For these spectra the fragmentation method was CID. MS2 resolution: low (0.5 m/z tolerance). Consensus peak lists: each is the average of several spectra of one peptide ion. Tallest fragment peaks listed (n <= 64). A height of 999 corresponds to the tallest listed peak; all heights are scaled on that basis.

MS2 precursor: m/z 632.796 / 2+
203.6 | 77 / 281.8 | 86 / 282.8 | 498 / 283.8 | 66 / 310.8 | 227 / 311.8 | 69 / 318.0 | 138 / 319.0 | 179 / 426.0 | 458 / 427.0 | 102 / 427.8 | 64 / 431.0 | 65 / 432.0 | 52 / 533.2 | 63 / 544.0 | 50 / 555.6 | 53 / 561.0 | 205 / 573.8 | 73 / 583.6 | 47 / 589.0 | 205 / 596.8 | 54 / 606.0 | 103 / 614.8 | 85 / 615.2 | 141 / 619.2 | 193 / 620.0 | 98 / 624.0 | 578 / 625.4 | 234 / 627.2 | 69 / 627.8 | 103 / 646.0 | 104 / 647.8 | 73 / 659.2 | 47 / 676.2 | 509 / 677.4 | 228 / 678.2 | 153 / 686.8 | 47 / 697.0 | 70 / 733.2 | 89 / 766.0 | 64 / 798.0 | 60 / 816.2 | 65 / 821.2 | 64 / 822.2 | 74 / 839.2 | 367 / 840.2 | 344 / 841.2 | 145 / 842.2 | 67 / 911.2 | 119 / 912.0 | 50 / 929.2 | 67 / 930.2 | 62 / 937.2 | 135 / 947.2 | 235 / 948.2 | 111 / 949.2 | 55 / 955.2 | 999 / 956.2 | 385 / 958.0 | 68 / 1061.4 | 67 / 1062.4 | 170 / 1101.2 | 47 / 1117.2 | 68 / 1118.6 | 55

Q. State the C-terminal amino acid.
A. Lysine, i.e. K.

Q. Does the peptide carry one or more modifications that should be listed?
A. Nope.

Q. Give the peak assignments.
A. {"318.0": "y3", "431.0": "y4", "619.2": "y6", "676.2": "y7", "839.2": "y8", "310.8": "b2", "426.0": "b3", "589.0": "b4", "646.0": "b5", "733.2": "b6", "947.2": "b8", "1061.4": "b9", "659.2": "y7-17", "821.2": "y8-18", "822.2": "y8-17", "937.2": "y9-17", "816.2": "b7-18", "929.2": "b8-18", "1101.2": "b10-17", "282.8": "a2", "561.0": "a4", "624.0": "prec-18^2+", "427.0": "b3 iso1", "948.2": "b8 iso1"}

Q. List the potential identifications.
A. FYDYGSTLNGK (prob. 99%)

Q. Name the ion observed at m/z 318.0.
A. The annotation at m/z 318.0 is y3, which stands for the last 3 residues (NGK), charge 1+.

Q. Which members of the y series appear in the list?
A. y3, y4, y6, y7 and y8.